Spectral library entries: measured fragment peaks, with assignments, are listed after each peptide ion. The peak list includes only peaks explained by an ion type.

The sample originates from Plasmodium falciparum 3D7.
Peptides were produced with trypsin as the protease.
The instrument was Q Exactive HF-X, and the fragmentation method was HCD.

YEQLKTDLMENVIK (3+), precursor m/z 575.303
peak 1062.563 102 (y9)
peak 961.499 52 (y8)
peak 878.422 46 (b7)
peak 846.474 40 (y7)
peak 733.396 126 (y6)
peak 707.888 112 (y12-NH3++)
peak 707.393 66 (y12-H2O++)
peak 602.354 103 (y5)
peak 473.309 44 (y4)
peak 421.173 57 (b3)
peak 375.134 30 (int. MEN)
peak 371.194 41 (int. EQL)
peak 353.183 54 (int. EQL-H2O)
peak 293.113 110 (b2)
peak 265.119 288 (a2)
peak 260.197 137 (y2)
peak 147.113 225 (y1)
peak 136.076 999 (imm(Y))
peak 129.103 446 (y1-H2O)
Confidence: confident, 99%

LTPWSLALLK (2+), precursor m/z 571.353
peak 927.566 390 (y8)
peak 830.516 428 (y7)
peak 668.377 201 (int. PWSLAL)
peak 644.436 631 (y6)
peak 557.399 75 (y5)
peak 555.292 127 (int. PWSLA)
peak 464.288 628 (y8++)
peak 455.283 62 (y8-H2O++)
peak 444.319 70 (y4)
peak 373.281 54 (y3)
peak 371.171 98 (int. PWS)
peak 284.139 332 (int. PW)
peak 256.145 288 (int. PW-CO)
peak 215.140 261 (b2)
peak 187.144 626 (a2)
peak 147.113 324 (y1)
peak 129.103 273 (y1-H2O)
peak 86.097 999 (imm(L/I))
peak 84.082 113 (imm(K-NH3))
Confidence: confident, 99%